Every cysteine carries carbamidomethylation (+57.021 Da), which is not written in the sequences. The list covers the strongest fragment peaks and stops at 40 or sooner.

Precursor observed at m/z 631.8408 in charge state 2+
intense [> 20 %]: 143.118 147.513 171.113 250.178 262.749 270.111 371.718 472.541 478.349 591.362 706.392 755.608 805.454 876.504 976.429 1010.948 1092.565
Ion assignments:
m/z 591.362: y5
m/z 706.392: y6 +D
m/z 805.454: y7 +V
m/z 876.504: y8 +A
m/z 1092.565: y10 +DT
m/z 171.113: b2 +AV
m/z 143.118: a2
Peptide candidates:
1) AVDTAVDGVFIR	0.90
Mods: none | Calculated monoisotopic mass: 1261.6667 Da | Bonds covered: 5 of 11 | Protein match: Inter-alpha-trypsin inhibitor heavy chain H1 (ITIH1, P19827) | Neutral mass: 1261.667 Da | Stretches of unproven order: A1-V2, D3-T4, G8-R12

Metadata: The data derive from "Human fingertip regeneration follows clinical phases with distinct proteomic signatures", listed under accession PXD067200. Biological source: Homo sapiens. Human fingertip amputations were treated with a silicone finger cap with a reservoir from which wound fluid was collected at regular intervals during regeneration. Wound fluid proteomes were profiled by gel-based LC-MS/MS to characterize four clinically defined regeneration phases (coagulation, hypergranulation, proliferation, epithelialization). Each wound fluid sample was separated on a gel and cut into several regions that were measured separately. Sample details: material: wound fluid; clinical group: fingertip amputation wound; treatment: silicone finger cap. Protein cleavage by trypsin. MS instrument: Q Exactive HF.